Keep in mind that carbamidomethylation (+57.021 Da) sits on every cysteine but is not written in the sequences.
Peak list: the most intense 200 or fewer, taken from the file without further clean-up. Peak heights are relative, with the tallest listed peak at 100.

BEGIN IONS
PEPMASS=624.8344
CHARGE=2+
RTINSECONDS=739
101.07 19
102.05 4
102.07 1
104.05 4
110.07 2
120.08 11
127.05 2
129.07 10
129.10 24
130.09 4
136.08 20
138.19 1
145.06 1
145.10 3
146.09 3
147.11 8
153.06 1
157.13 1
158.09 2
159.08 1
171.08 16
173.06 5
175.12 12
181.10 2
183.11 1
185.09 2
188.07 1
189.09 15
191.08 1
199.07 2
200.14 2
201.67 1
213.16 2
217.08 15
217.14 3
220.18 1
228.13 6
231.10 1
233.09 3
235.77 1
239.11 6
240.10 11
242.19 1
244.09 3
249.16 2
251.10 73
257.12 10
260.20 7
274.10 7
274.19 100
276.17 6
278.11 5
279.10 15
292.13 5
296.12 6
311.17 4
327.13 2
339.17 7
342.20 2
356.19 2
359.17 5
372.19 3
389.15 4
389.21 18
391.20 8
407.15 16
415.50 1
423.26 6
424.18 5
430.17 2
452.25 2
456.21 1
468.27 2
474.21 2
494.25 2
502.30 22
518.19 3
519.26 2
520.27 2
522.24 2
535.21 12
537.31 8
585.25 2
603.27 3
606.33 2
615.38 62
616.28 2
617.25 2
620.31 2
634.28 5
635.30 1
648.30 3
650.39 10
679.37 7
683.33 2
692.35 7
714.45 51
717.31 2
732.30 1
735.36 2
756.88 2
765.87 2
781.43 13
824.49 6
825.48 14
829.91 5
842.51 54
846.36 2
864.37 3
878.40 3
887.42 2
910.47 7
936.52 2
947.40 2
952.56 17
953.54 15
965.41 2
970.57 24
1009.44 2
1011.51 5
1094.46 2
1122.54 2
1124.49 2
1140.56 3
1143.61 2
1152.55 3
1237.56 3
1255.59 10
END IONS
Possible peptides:
#1 DYQQVLLDVR, high
Mods: none
Calculated monoisotopic mass: 1247.6510 Da
Cleavages seen: 8 of 9
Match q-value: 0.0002
Precursor neutral mass: 1247.654 Da
Fragment ions:
  101.07 immonium Q
  102.07 immonium Q iso1
  136.08 immonium Y
  158.09 y1-NH3
  175.12 y1
  200.14 internal QV-CO
  213.16 internal VL
  228.13 internal QV
  251.10 a2
  257.12 internal QQ
  274.19 y2
  279.10 b2
  292.13 internal YQ
  342.20 internal LLD
  356.19 internal QQV
  372.19 y3-NH3
  389.15 b3-H2O
  389.21 y3
  407.15 b3
  502.30 y4
  518.19 b4-NH3
  519.26 internal YQQV
  535.21 b4
  615.38 y5
  617.25 b5-NH3
  634.28 b5
  714.45 y6
  824.49 y7-H2O
  825.48 y7-NH3
  842.51 y7
  952.56 y8-H2O
  953.54 y8-NH3
  970.57 y8

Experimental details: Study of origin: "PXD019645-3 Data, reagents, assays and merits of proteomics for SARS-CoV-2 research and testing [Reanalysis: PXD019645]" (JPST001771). The study provides deep proteomes of cell line models used in SARS-CoV-2 research (Calu-3, Caco-2, ACE2-transfected A549, Vero E6) and follows proteome changes upon SARS-CoV-2 infection of Vero E6 cells. It also builds spectral libraries for DIA and PRM assays of viral proteins. Proteolytic enzyme: trypsin. Data were collected on Orbitrap Fusion Lumos.